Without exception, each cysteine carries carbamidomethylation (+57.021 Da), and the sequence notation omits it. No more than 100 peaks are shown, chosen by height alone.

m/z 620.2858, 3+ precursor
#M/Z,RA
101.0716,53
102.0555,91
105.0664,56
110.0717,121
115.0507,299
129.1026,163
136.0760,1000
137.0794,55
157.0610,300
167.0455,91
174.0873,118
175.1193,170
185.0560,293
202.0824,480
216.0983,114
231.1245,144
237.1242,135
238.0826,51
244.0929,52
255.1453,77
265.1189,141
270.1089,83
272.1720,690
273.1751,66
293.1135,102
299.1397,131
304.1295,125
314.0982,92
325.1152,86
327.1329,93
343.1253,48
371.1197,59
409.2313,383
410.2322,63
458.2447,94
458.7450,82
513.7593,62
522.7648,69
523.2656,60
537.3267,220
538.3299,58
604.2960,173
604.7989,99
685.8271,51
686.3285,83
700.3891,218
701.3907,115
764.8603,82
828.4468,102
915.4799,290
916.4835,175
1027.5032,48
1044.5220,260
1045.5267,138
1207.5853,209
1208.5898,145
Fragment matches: 101.0716 [imm(Q)] | 102.0555 [imm(E)] | 110.0717 [imm(H)] | 136.0760 [imm(Y)] | 137.0794 [imm(Y)+i] | 174.0873 [a2] | 175.1193 [y1] | 185.0560 [b2-NH3] | 202.0824 [b2] | 216.0983 [internal SQ] | 237.1242 [internal TY-CO] | 244.0929 [internal NE] | 255.1453 [y2-NH3] | 265.1189 [internal TY] | 272.1720 [y2] | 273.1751 [y2+i] | 293.1135 [internal YE] | 299.1397 [internal YY-CO] | 314.0982 [b3-NH3] | 327.1329 [internal YY] | 371.1197 [b4-NH3] | 409.2313 [y3] | 410.2322 [y3+i] | 458.2447 [y7^2] | 458.7450 [y7^2+i] | 513.7593 [y8-H2O^2] | 522.7648 [y8^2] | 523.2656 [y8^2+i] | 537.3267 [y4] | 538.3299 [y4+i] | 604.2960 [y9^2] | 604.7989 [y9^2+i] | 685.8271 [y10^2] | 686.3285 [y10^2+i] | 700.3891 [y5] | 701.3907 [y5+i] | 764.8603 [y12^2] | 828.4468 [y6] | 915.4799 [y7] | 916.4835 [y7+i] | 1027.5032 [y8-NH3] | 1044.5220 [y8] | 1045.5267 [y8+i] | 1207.5853 [y9] | 1208.5898 [y9+i]
Putative IDs:
1. SNEGTYYESQYKHPR [near certain, 99%]
Modifications: none
Monoisotopic mass: 1857.8282 Da
Precursor error: +4.0 ppm
Share of listed intensity explained: 84%
Protein: Ceruloplasmin (CP, F6PQ46)
Protein's organism: Equus caballus
Neutral mass: 1857.836 Da
Order not shown by the fragments: S1-N2, G4-T5

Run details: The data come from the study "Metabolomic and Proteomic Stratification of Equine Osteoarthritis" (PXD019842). Material from Equus caballus was analysed. Conditions of this sample: material: synovial fluid; extract: native (no depletion). Protease: trypsin. The instrument in this experiment was Q Exactive.